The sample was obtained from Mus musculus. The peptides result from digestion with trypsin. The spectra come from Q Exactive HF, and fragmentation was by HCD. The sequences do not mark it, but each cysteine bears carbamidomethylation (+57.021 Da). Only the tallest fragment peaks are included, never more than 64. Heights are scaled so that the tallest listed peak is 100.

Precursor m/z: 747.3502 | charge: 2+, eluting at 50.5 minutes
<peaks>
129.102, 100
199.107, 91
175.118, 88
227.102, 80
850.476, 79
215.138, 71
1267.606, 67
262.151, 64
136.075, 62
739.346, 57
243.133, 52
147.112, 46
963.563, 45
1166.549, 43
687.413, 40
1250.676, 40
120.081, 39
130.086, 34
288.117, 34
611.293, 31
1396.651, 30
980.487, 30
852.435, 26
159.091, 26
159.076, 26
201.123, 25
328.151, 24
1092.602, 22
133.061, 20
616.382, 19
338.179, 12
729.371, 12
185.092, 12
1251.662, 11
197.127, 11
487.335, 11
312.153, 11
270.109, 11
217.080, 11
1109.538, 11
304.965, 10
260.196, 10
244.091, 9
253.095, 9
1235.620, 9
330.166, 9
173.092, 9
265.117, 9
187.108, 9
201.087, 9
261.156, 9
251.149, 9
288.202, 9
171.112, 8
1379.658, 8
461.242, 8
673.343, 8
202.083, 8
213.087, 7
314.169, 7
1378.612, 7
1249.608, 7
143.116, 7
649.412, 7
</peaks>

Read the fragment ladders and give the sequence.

From precursor m/z 747.3502 and charge 2+, the neutral mass comes to 1492.686 Da.

The y series is read from the C-terminus and starts from water plus a proton (19.018):
y1 175.118: +156.100 = R
y2 338.179: +163.061 = Y
y4 611.293: +273.114 = perhaps C(+57.02) + L/I, or S + W (order unknown)
y5 739.346: +128.053 = Q
y6 852.435: +113.089 = L/I
y7 980.487: +128.052 = Q
y8 1109.538: +129.051 = E
y9 1166.549: +57.011 = G
y10 1267.606: +101.057 = T
y11 1396.651: +129.045 = E
Remainder from the last y ion to MH+: 97.04 = P

b ions read from the N-terminal end; the starting point is a proton (1.007):
b2 227.102: +226.095 = perhaps E + P (order unknown)
b3 328.151: +101.049 = T

These steps get as far as PETGEQLQ<gap 273.114>YR, leaving the gaps open. L = Leu or Ile.

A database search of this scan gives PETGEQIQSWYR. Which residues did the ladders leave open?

SW accounts for the 273.114 gap (calc. 273.111).
Total: 1492.695 Da calculated, 1492.686 Da from the precursor.

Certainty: 99%
Marked peaks: 136.075 [imm. Y] | 159.076 [internal TG] | 159.091 [imm. W] | 175.118 [y1] | 199.107 [a2] | 227.102 [b2] | 270.109 [internal ETG-18] | 288.117 [internal ETG] | 328.151 [b3] | 338.179 [y2] | 611.293 [y4] | 739.346 [y5] | 852.435 [y6] | 980.487 [y7] | 1109.538 [y8] | 1166.549 [y9] | 1249.608 [y10-18] | 1267.606 [y10] | 1378.612 [y11-18] | 1396.651 [y11]